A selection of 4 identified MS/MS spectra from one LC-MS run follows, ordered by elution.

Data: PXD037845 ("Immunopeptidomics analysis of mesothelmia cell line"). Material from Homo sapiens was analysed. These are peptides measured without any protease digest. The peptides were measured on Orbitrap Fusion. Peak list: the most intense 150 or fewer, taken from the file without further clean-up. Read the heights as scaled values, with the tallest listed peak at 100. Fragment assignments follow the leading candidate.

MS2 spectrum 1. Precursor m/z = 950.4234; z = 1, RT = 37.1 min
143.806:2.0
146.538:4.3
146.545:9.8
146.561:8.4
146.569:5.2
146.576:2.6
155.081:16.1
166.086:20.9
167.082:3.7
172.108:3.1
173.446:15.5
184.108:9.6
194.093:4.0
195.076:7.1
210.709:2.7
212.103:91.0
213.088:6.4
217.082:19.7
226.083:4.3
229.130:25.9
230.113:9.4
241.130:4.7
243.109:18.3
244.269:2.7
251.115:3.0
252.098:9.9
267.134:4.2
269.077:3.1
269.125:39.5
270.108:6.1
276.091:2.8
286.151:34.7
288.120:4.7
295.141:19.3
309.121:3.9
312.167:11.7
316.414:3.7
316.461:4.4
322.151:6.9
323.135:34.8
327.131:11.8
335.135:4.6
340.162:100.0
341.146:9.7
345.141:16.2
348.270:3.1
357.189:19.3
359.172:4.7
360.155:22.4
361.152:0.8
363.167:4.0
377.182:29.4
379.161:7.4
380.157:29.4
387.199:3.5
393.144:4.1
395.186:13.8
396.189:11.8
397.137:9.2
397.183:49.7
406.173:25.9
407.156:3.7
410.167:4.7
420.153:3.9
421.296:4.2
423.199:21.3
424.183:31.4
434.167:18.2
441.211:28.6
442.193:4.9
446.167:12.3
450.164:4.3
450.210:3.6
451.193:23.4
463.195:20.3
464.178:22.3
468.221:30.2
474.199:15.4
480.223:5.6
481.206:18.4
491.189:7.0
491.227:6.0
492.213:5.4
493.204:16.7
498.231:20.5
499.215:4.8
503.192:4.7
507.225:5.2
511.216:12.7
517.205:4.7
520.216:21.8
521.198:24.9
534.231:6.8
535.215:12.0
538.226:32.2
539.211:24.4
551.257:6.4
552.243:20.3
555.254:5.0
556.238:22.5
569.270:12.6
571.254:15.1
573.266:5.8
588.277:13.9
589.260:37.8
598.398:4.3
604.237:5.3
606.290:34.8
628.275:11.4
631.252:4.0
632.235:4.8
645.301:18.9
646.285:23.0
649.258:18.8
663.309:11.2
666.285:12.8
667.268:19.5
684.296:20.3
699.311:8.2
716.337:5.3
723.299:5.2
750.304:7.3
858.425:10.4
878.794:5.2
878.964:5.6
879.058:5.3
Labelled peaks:
  166.086 y(1)
  217.082 b(2)
  267.134 y(2)
  269.125 int. GPN
  288.120 b(3)
  327.131 b(4)-H2O
  340.162 int. PNQ
  345.141 b(4)
  377.182 y(3)-H2O
  397.183 int. GPNQ
  424.183 b(5)-H2O
  441.211 int. PNQT
  442.193 b(5)
  491.227 y(4)-H2O
  492.213 y(4)-NH3
  538.226 b(6)-H2O
  539.211 b(6)-NH3
  556.238 b(6)
  588.277 y(5)-H2O
  589.260 y(5)-NH3
  606.290 y(5)
  645.301 y(6)-H2O
  646.285 y(6)-NH3
  663.309 y(6)
  666.285 b(7)-H2O
  667.268 b(7)-NH3
  684.296 b(7)
  716.337 y(7)-H2O
Proposed peptide: SEAGPNQTF, probability 0.99
Precursor error: +2.1 ppm; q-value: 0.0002; Species: Homo sapiens; Residues the ladder does not order: S1-E2

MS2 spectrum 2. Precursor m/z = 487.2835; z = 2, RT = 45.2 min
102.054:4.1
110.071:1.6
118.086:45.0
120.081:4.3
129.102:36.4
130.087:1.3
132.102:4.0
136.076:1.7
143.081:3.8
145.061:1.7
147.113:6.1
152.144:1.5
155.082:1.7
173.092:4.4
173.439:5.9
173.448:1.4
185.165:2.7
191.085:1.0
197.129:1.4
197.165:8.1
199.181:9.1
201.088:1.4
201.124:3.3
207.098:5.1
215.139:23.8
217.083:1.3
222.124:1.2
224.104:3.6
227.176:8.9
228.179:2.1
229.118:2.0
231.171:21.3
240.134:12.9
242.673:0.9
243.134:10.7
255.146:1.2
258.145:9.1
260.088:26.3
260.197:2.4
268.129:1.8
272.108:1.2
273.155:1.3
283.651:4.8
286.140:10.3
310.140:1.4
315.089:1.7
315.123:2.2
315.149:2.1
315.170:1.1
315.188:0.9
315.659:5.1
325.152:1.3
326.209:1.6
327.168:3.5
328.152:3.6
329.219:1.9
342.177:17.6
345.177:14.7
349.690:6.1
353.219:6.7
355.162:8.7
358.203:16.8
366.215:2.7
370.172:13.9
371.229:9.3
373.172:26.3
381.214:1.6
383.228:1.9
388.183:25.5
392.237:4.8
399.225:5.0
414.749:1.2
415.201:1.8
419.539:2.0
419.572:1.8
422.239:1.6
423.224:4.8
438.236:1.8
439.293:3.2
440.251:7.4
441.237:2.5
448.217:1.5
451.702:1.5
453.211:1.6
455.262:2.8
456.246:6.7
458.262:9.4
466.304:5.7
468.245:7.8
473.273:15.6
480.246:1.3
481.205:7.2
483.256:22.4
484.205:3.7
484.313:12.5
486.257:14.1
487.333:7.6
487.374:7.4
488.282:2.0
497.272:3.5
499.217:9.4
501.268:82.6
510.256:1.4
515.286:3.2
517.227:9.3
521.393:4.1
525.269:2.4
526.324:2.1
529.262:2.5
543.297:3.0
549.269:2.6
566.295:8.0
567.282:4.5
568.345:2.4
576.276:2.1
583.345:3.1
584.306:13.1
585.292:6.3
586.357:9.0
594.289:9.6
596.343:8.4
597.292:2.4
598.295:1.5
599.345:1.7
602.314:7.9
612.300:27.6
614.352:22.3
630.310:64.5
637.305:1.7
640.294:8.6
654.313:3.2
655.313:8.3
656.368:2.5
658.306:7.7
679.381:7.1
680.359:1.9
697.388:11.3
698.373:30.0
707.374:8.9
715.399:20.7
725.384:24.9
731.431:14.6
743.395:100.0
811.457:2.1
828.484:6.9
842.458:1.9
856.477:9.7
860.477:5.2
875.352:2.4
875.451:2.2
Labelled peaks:
  102.054 immonium E
  118.086 y(1)
  215.139 a(2)
  231.171 y(2)
  243.134 b(2)
  255.146 int. KSG-H2O
  258.145 b(5)++
  260.088 int. SGD
  273.155 int. KSG
  286.140 int. GDL
  315.659 b(6)++
  327.168 int. EKS-H2O
  345.177 int. EKS
  353.219 b(3)-H2O
  366.215 y(7)++
  371.229 b(3)
  373.172 int. SGDL
  388.183 int. KSGD
  399.225 int. GDLL
  440.251 b(4)-H2O
  441.237 b(4)-NH3
  458.262 b(4)
  497.272 b(5)-H2O
  515.286 b(5)
  602.314 a(6)
  612.300 b(6)-H2O
  630.310 b(6)
  715.399 a(7)
  725.384 b(7)-H2O
  731.431 y(7)
  743.395 b(7)
  828.484 a(8)
  842.458 y(8)-H2O
  856.477 b(8)
  860.477 y(8)
Proposed peptide: LEKSGDLLV, probability 0.99
Precursor error: +3.4 ppm; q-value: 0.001; Species: Homo sapiens; Residues the ladder does not order: none

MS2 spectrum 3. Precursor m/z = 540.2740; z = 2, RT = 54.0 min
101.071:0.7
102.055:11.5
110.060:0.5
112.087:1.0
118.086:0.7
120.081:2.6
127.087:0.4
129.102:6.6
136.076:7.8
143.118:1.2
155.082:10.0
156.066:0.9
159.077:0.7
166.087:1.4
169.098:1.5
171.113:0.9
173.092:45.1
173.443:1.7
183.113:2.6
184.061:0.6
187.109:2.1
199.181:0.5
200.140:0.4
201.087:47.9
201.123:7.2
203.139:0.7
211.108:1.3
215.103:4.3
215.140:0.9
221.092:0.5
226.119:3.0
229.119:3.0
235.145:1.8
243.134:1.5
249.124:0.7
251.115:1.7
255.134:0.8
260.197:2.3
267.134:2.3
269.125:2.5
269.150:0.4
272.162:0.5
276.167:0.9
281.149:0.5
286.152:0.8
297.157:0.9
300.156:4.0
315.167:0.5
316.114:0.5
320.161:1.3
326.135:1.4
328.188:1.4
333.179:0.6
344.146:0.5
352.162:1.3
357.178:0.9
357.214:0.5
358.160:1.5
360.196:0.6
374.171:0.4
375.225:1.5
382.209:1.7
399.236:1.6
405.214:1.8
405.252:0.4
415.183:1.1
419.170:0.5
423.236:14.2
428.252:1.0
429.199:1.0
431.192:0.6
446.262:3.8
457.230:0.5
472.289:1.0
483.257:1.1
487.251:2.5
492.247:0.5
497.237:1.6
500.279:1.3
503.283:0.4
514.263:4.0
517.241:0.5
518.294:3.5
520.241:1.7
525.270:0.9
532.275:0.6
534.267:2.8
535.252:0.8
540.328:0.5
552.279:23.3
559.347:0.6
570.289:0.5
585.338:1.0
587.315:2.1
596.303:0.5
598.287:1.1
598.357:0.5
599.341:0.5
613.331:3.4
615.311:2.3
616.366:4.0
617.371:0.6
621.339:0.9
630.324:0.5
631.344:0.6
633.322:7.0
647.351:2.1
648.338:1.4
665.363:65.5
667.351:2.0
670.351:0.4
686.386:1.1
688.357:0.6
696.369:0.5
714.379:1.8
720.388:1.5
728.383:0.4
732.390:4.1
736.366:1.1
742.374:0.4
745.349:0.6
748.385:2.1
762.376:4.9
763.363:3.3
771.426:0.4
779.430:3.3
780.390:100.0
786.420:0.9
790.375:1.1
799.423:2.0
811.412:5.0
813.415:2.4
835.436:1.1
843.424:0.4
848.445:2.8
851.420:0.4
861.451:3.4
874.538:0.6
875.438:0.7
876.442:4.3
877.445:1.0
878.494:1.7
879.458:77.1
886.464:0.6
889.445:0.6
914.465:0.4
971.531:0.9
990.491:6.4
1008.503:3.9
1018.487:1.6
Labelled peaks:
  102.055 immonium E
  112.087 immonium R-NH3
  120.081 immonium F
  166.087 y(1)
  173.092 a(2)
  187.109 int. VD-CO
  201.087 b(2)
  201.123 int. EV-CO
  211.108 int. EV-H2O
  215.103 int. VD
  215.140 int. LE-CO
  229.119 int. EV
  243.134 int. LE
  249.124 y(2)-H2O
  267.134 y(2)
  272.162 a(3)
  286.152 int. ER
  300.156 b(3)
  326.135 int. EVD-H2O
  328.188 int. VDL
  344.146 int. EVD
  358.160 int. DLE
  399.236 int. LER
  415.183 b(4)
  423.236 y(3)
  457.230 int. EVDL
  514.263 int. DLER
  534.267 y(4)-H2O
  535.252 y(4)-NH3
  552.279 y(4)
  647.351 y(5)-H2O
  648.338 y(5)-NH3
  665.363 y(5)
  762.376 y(6)-H2O
  763.363 y(6)-NH3
  780.390 y(6)
  813.415 b(7)
  861.451 y(7)-H2O
  879.458 y(7)
  886.464 a(8)
  914.465 b(8)
  990.491 y(8)-H2O
  1008.503 y(8)
Proposed peptide: AEVDLERTF, probability 0.99
Precursor error: +3.7 ppm; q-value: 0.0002; Species: Homo sapiens; Residues the ladder does not order: none

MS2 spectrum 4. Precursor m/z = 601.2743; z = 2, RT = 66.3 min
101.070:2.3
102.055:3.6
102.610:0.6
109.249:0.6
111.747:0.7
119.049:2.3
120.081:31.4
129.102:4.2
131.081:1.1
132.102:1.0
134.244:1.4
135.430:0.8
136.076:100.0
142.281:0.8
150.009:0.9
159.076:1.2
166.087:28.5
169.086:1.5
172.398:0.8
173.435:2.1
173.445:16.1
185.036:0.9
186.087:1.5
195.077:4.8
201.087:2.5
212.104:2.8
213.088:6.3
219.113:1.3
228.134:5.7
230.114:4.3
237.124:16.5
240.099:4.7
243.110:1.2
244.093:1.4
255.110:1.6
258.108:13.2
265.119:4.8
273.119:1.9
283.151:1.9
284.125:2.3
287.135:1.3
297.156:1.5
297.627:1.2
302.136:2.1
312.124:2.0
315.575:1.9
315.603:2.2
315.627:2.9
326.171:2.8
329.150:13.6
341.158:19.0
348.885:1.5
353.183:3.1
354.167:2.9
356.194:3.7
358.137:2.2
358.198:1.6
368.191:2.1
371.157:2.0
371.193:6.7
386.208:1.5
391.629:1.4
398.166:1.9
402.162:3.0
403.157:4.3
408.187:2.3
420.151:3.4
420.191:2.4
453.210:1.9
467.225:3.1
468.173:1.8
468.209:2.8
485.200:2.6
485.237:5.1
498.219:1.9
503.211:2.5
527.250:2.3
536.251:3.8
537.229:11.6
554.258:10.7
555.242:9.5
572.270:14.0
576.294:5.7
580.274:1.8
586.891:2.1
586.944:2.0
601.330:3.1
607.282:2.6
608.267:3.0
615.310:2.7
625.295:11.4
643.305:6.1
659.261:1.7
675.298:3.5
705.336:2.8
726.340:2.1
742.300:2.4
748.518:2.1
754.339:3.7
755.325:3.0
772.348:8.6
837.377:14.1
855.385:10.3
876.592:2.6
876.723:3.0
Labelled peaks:
  101.070 a(1)
  102.055 immonium E
  120.081 immonium F
  131.081 int. SA-CO
  136.076 immonium Y
  159.076 int. SA
  166.087 y(1)
  201.087 int. AE
  228.134 int. IN
  230.114 a(2)
  237.124 int. TY-CO
  240.099 b(2)-H2O
  255.110 int. NSA-H2O
  258.108 b(2)
  265.119 int. TY
  273.119 int. NSA
  284.125 int. AET-H2O
  302.136 int. AET
  329.150 y(2)
  353.183 b(3)-H2O
  354.167 b(3)-NH3
  371.193 b(3)
  402.162 int. NSAE
  467.225 b(4)-H2O
  468.209 b(4)-NH3
  485.237 b(4)
  554.258 b(5)-H2O
  555.242 b(5)-NH3
  572.270 b(5)
  615.310 a(6)
  625.295 b(6)-H2O
  643.305 b(6)
  754.339 b(7)-H2O
  755.325 b(7)-NH3
  772.348 b(7)
  855.385 b(8)-H2O
Proposed peptide: QEINSAETYF, probability 0.99
Precursor error: +3.5 ppm; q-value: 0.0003; Species: Homo sapiens; Residues the ladder does not order: Q1-E2